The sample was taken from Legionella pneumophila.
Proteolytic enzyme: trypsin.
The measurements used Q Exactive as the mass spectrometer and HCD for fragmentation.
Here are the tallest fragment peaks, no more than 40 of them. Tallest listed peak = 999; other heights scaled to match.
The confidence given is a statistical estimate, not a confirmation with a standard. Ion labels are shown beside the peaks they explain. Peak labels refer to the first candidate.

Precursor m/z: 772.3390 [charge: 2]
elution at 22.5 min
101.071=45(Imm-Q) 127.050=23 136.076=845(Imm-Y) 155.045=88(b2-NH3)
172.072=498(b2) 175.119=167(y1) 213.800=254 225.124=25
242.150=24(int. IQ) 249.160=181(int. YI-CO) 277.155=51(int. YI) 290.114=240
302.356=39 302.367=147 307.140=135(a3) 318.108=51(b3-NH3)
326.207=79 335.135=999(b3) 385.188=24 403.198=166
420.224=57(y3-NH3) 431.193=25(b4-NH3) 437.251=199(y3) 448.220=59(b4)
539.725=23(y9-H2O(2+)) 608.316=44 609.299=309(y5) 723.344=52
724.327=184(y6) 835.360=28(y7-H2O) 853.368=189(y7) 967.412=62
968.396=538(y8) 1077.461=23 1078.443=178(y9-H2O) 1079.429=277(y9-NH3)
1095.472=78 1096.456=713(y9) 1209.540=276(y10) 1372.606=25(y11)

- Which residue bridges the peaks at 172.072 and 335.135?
  Measured gap 163.063 versus residue mass 163.063: a match to tyrosine (Y).

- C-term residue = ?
  R = arginine.

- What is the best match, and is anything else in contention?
  GNYIQDEDGN[Deamidated]YVR (98%)